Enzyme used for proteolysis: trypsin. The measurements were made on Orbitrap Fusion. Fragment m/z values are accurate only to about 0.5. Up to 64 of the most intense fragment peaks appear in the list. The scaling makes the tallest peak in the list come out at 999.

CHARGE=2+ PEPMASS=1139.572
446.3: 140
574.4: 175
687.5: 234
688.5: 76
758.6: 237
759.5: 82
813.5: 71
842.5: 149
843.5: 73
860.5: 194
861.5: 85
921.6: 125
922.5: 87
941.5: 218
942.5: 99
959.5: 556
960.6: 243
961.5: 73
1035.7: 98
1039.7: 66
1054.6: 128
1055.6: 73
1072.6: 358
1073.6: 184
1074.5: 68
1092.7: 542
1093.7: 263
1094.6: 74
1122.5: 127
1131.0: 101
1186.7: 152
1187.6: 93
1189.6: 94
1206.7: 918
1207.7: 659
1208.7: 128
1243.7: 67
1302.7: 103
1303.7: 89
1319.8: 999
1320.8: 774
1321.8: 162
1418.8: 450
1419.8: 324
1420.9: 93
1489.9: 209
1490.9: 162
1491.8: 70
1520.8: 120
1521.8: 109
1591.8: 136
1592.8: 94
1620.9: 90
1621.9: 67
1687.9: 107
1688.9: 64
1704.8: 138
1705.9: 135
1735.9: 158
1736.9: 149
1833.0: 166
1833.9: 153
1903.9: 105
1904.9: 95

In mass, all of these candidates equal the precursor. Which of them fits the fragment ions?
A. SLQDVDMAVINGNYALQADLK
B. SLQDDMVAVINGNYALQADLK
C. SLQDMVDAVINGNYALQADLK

Choice A, SLQDVDMAVINGNYALQADLK. Matched fragment ions of the b and y series: 24 for A, 22 for B and 22 for C.

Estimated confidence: 99%
Peaks accounted for:
  446.3 y4+
  574.4 y5+
  687.5 y6+
  688.5 y6+ iso1
  758.6 y7+
  759.5 y7+ iso1
  842.5 b8-H2O+
  860.5 b8+
  861.5 b8+ iso1
  921.6 y8+
  922.5 y8+ iso1
  941.5 b9-H2O+
  959.5 b9+
  960.6 b9+ iso1
  1035.7 y9+
  1039.7 y19++
  1054.6 b10-H2O+
  1072.6 b10+
  1073.6 b10+ iso1
  1092.7 y10+
  1093.7 y10+ iso1
  1131.0 prec-H2O++
  1186.7 b11+
  1187.6 b11+ iso1
  1189.6 y11-NH3+
  1206.7 y11+
  1207.7 y11+ iso1
  1243.7 b12+
  1302.7 y12-NH3+
  1303.7 y12-NH3+ iso1
  1319.8 y12+
  1320.8 y12+ iso1
  1418.8 y13+
  1419.8 y13+ iso1
  1489.9 y14+
  1490.9 y14+ iso1
  1520.8 b14+
  1521.8 b14+ iso1
  1591.8 b15+
  1592.8 b15+ iso1
  1620.9 y15+
  1621.9 y15+ iso1
  1687.9 b16-NH3+
  1688.9 b16-NH3+ iso1
  1704.8 b16+
  1705.9 b16+ iso1
  1735.9 y16+
  1736.9 y16+ iso1
  1833.0 b17+
  1833.9 b17+ iso1
  1903.9 b18+
  1904.9 b18+ iso1